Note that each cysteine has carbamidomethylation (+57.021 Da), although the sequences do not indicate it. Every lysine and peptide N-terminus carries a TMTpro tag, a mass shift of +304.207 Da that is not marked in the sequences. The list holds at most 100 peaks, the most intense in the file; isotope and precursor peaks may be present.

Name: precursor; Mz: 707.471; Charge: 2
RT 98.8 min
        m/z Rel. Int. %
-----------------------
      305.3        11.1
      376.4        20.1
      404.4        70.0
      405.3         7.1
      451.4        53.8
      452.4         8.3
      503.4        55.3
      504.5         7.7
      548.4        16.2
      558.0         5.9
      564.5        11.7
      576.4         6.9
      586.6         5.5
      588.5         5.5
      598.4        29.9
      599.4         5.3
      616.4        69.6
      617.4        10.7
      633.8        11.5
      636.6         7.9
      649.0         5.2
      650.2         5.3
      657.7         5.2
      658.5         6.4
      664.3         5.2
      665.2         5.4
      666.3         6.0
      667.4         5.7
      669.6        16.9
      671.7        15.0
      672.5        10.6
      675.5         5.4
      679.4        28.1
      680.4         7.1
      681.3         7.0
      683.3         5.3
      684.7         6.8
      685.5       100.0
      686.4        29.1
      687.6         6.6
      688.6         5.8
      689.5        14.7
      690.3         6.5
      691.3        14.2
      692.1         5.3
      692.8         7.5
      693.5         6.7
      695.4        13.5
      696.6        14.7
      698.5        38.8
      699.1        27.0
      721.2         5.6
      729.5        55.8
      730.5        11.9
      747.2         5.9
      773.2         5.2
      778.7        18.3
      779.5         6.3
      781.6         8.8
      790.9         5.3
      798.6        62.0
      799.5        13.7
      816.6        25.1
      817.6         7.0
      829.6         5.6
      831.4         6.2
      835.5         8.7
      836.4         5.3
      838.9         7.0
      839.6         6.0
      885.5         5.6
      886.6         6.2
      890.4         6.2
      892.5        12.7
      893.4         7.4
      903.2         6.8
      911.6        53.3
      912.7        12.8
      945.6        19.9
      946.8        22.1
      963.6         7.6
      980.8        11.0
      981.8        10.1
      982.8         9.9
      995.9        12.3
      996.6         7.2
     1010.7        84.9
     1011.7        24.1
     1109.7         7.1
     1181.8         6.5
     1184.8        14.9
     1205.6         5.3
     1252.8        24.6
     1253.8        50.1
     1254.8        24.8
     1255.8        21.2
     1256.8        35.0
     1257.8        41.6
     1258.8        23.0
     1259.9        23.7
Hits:
- VVLISFK - confident, 99%
Mods: only the fixed ones | Molecular formula: C56[13C]14H118N10[15N]4O15 | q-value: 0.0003 | From protein: Ceramide-1-phosphate transfer protein (Cptp, Q5XIS2) | Taxon: Rattus norvegicus | Precursor neutral mass: 1412.927 Da
Annotation: 685.5: y3; 1010.7: y6; 404.4: b1; 616.4: b3; 798.6: y4; 729.5: b4; 503.4: b2; 451.4: y1; 911.6: y5; 698.5: precursor-H2O++; 598.4: y2 or b3-H2O; 686.4: y3 isotope; 816.6: b5; 1011.7: y6 isotope; 376.4: a1; 945.6: b6-H2O; 799.5: y4 isotope; 912.7: y5 isotope; 730.5: b4 isotope; 617.4: b3 isotope; 781.6: y4-NH3; 452.4: y1 isotope; 504.5: b2 isotope; 963.6: b6; 405.3: b1 isotope; 817.6: b5 isotope; 588.5: a3

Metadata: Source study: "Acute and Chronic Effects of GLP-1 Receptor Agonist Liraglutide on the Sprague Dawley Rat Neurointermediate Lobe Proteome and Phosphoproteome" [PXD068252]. Material from Rattus norvegicus was analysed. Conditions of this sample: material: neurointermediate lobe of pituitary; strain: Sprague Dawley; fraction: 12. The digesting enzyme was trypsin. Setup: Orbitrap Fusion Lumos, CID. Low-resolution MS/MS; allow 0.5 m/z on fragment masses.